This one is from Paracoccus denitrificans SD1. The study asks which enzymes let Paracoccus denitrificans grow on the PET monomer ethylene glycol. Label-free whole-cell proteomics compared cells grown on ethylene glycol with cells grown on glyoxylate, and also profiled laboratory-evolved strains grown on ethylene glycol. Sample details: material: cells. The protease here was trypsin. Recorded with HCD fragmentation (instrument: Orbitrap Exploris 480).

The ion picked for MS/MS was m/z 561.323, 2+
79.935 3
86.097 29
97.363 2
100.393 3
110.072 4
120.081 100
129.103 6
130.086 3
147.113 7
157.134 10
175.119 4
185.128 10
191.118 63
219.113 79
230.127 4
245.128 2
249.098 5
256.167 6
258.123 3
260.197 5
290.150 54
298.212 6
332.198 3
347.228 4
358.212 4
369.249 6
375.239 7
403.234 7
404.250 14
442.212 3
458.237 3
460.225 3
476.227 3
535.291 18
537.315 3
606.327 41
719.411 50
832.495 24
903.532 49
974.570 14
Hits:
  FAALLAMGSLK [99%]
Formula: C52H88N12O13S | Calculated monoisotopic mass: 1120.6315 Da | Matched intensity: 92% | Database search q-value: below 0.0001 | Taxon: Paracoccus denitrificans | Order not fixed by the main ion series: none
Fragment matches: 120.081 is imm F, 219.113 is b2, 191.118 is a2, 290.150 is b3, 719.411 is y7, 903.532 is y9, 606.327 is y6, 86.097 is imm L/I, 832.495 is y8, 535.291 is y5, 974.570 is y10, 404.250 is y4, 157.134 is internal AL-28, 185.128 is internal AL, 403.234 is b4, 375.239 is a4, 147.113 is y1, 298.212 is internal ALL, 129.103 is y1-18, 256.167 is internal AAL, 369.249 is internal AALL, 260.197 is y2, 347.228 is y3, 130.086 is y1-17